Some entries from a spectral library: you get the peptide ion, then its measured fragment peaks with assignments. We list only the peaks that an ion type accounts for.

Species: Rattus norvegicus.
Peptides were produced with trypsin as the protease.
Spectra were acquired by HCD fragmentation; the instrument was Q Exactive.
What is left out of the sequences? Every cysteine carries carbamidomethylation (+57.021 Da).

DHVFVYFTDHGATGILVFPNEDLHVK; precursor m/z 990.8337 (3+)
143.117	5	internal-GI-CO
147.112	9	y1
171.113	5	internal-GI
199.181	6	internal-IL-CO
213.159	5	internal-LV
225.099	8	a2
227.175	5	internal-IL
237.135	8	internal-HV
253.093	100	b2
334.150	6	b3-H2O
352.161	70	b3
383.239	13	y3
496.324	8	y4
499.228	28	b4
598.296	20	b5
611.348	5	y5
706.315	6	internal-PNEDLH
761.362	12	b6
887.430	6	b16^2+
951.491	45	y8
952.480	28	y25^3+
1098.559	39	y9
1197.623	24	y10
1310.693	22	y11
1318.588	5	b11
1480.816	8	y13
1581.845	10	y14
1709.898	8	y16
Assignment confidence: almost certain, 99%